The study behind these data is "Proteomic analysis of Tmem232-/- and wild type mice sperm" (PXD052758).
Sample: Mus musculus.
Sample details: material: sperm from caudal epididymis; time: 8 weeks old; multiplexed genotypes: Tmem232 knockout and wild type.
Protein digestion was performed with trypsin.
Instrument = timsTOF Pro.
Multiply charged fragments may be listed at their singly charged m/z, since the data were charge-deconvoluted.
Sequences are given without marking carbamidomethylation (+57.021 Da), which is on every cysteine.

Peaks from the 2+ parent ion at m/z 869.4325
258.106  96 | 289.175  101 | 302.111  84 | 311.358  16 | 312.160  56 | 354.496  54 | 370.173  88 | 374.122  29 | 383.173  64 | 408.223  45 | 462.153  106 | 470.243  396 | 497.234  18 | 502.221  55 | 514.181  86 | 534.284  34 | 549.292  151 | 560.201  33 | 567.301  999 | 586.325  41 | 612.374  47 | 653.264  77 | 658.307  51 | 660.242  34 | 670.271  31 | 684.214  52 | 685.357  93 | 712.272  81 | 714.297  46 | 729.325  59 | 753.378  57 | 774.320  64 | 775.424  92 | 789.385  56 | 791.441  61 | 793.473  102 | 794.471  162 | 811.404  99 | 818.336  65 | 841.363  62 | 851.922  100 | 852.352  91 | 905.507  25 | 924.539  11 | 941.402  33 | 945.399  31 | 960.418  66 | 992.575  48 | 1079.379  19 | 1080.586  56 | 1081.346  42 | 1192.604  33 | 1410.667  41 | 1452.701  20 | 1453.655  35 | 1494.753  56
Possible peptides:
1) VWDEESAQLLPHWK - high
Formula: C81H116N20O23; Error: -1.0 ppm; Intensity explained: 41%; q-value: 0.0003; Protein match: Protein phosphatase Slingshot homolog 3 (Ssh3, Q8K330); Location: 377-390; Neutral mass: 1736.850 Da; Residues the ladder does not order: V1-W2, D3-S6, A7-Q8, H12-K14
Ions assigned:
  567.301 y4
  470.243 y3
  549.292 y4-H2O
  793.473 y6
  383.173 b3-H2O
  992.575 y8
  534.284 internal LPHW
  560.201 internal WDEE
  945.399 b8
  374.122 internal DEE
  1452.701 y12